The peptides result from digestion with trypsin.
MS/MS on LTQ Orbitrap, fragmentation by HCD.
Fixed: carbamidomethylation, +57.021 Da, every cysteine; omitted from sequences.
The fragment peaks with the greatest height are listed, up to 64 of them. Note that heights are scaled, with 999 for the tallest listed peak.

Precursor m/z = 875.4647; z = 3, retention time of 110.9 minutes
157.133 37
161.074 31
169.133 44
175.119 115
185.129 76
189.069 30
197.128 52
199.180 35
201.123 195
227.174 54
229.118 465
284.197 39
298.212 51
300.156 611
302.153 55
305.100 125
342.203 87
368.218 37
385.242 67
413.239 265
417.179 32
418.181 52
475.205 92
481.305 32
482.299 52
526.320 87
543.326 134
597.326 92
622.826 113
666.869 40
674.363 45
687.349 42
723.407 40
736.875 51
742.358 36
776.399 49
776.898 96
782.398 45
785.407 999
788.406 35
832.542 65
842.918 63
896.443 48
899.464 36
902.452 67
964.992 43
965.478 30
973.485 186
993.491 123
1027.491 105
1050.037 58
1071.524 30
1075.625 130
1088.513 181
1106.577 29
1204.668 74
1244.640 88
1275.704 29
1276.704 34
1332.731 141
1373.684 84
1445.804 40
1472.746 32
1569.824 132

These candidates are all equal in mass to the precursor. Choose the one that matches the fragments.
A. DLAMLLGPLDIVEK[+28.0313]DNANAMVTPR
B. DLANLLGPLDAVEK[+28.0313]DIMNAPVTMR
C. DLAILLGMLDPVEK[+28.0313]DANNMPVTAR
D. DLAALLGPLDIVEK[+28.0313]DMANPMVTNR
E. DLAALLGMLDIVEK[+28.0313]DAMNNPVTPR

DLAILLGMLDPVEK[+28.0313]DANNMPVTAR, choice C. The matched b and y ions number 13 for A, 5 for B, 25 for C, 4 for D and 3 for E.

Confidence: probable
Annotation:
157.133  LA-28 internal
161.074  GM-28 internal
169.133  PV-28 internal
175.119  y1
185.129  LA internal
189.069  GM internal
197.128  PV internal
199.180  IL-28 internal
201.123  a2
227.174  IL internal
229.118  b2
284.197  LLG internal
298.212  LAI internal
300.156  b3
302.153  LGM internal
385.242  a4
413.239  b4
417.179  GMLD internal
482.299  PVEK[+28.0313] internal
526.320  b5
543.326  y5
597.326  PVEK[+28.0313]D internal
622.826  y11^2+
674.363  y6
687.349  y12^2+
736.875  y13^2+
776.399  y14-18^2+
776.898  y14-17^2+
785.407  y14^2+
788.406  y7
842.918  y15^2+
899.464  y16^2+
902.452  y8
964.992  y17^2+
973.485  y9
993.491  y18^2+
1050.037  y19^2+
1088.513  y10
1106.577  y20^2+
1244.640  y11
1373.684  y12
1472.746  y13
1569.824  y14